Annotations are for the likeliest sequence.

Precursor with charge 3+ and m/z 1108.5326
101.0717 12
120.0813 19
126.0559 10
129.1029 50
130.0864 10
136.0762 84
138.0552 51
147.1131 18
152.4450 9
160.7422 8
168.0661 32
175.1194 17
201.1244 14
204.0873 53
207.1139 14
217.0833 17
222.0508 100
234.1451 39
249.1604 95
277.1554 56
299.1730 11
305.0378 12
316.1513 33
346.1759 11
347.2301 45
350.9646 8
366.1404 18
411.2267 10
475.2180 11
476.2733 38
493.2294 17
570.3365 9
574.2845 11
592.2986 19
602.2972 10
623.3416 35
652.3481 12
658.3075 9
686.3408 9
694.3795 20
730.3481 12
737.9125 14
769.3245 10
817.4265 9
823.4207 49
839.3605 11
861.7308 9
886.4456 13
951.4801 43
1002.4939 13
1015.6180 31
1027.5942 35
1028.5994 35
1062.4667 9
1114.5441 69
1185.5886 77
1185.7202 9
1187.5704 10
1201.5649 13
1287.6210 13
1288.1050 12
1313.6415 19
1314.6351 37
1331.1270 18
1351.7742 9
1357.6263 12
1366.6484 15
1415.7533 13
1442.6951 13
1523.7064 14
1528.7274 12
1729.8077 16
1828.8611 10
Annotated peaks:
* 101.07 = Imm-Q
* 120.08 = Imm-F
* 129.10 = y1-H2O
* 130.09 = y1-NH3
* 136.08 = Imm-Y
* 147.11 = y1
* 201.12 = int(LS)
* 217.08 = int(SE)
* 234.15 = y2
* 249.16 = a2
* 277.16 = b2
* 316.15 = int(SEV)
* 346.18 = b3-H2O
* 347.23 = y3
* 475.22 = b4-H2O
* 476.27 = y4
* 493.23 = b4
* 574.28 = b5-H2O
* 592.30 = b5
* 623.34 = y5
* 694.38 = y6
* 823.42 = y7
* 951.48 = y8
* 1114.54 = y9
* 1185.59 = y10
* 1313.64 = y11
* 1331.13 = y24++
* 1357.63 = y25-H2O++
* 1366.65 = y25++
* 1528.73 = y13
* 1729.81 = y15
* 1828.86 = y16
Interpretation: YLSEVASGDN(+0.98)KQTTVSNSQQAYQEAFEISK, possible / YLSEVASGDNKQTTVSNSQQAYQEAFEISK via the M+1 peak, unlikely / YLSEVASGDNKQ(+0.98)TTVSNSQQAYQEAFEISK, unlikely
Protein's organism: Homo sapiens; Precursor neutral mass: 3322.576 Da

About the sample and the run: Sample origin: Homo sapiens. The sample: material: kidney tissue; method: LC-MS/MS, Q Exactive HF. Proteins were digested with trypsin. Fragment ions were generated by HCD.